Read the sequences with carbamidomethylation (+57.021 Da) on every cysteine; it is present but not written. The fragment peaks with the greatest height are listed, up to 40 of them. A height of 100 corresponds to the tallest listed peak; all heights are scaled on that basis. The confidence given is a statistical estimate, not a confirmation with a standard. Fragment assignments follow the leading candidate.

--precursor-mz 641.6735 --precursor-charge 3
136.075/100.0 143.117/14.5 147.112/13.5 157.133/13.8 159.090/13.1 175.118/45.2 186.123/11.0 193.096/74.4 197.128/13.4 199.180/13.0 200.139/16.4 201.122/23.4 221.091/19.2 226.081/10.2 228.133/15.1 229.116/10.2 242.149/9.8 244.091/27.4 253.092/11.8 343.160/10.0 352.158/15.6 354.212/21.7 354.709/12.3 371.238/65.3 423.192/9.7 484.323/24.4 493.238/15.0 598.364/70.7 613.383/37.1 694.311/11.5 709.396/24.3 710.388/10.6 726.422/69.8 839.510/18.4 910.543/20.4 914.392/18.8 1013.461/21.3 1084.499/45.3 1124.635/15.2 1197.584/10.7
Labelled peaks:
y1+: 175.118
y3+: 371.238
y3++: 186.123
y4+: 484.323
y5+: 598.364
y6+: 726.422
y7+: 839.510
y8+: 910.543
y10+: 1124.635
b2+: 221.091
b8+: 914.392
b9+: 1013.461
b10+: 1084.499
b11+: 1197.584
y3-NH3+: 354.212
y6-NH3+: 709.396
a2+: 193.096
int. PV: 197.128
int. QV-CO: 200.139
int. QV: 228.133
int. IQ: 242.149
int. DQ: 244.091
int. HD: 253.092
int. DQV: 343.160
int. VHD: 352.158
Y immonium: 136.075
Call: GYDQVVHDVAIQNLPVR (almost certain, 99%)
Molecular formula: C85H135N25O26
Error: -1.2 ppm
Bonds covered: 10 of 16
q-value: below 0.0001
Protein match: 1-deoxy-D-xylulose-5-phosphate synthase (DXS, B7S452)
Location: 459-475
Species: Phaeodactylum tricornutum
Observed mass: 1921.999 Da
Order not shown by the fragments: G1-Y2, D3-H7, P15-V16

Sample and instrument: The sample was taken from Phaeodactylum tricornutum. Sample conditions: material: cells. The digesting enzyme was trypsin. Instrument = Q Exactive Plus.